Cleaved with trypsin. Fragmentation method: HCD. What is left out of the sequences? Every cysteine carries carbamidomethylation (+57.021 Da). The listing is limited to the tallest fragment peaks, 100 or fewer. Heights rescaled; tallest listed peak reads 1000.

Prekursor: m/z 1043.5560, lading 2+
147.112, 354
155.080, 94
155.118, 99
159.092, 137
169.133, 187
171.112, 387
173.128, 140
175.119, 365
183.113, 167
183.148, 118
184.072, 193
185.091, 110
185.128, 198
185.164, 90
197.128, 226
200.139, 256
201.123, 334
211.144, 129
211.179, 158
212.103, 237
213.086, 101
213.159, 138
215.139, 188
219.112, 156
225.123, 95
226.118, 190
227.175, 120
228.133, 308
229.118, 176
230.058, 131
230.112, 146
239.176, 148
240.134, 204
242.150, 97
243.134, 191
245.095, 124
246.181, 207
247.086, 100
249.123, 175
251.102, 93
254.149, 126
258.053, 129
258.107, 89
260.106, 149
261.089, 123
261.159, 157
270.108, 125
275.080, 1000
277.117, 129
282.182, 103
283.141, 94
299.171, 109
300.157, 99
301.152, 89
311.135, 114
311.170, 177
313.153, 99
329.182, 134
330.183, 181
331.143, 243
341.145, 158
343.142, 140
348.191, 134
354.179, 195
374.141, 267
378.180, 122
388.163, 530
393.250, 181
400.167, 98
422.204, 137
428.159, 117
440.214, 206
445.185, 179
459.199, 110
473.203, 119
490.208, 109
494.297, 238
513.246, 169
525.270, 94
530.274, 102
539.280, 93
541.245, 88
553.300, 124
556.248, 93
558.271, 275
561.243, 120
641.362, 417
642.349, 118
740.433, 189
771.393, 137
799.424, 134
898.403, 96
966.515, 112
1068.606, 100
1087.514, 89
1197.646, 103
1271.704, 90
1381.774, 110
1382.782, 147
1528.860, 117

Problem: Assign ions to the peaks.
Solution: 147.11 is y1 | 246.18 is y2 | 393.25 is y3 | 494.30 is y4 | 641.36 is y5 | 740.43 is y6 | 1068.61 is y10 | 1197.65 is y11 | 1381.77 is y13 | 1528.86 is y14 | 171.11 is b2 | 331.14 is b3 | 445.19 is b4 | 558.27 is b5 | 428.16 is b4-17 | 541.25 is b5-17 | 530.27 is a5 | 1382.78 is y13 13C

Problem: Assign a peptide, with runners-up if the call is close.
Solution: AVCNLFALEGATVVFTFVK (0.99)

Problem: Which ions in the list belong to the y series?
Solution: y1, y2, y3, y4, y5, y6, y10, y11, y13 and y14.

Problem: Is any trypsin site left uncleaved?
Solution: None present.

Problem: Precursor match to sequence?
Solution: Calculated m/z 1043.5557 implies an error of +0.3 ppm.

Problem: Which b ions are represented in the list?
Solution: b2, b3, b4 and b5.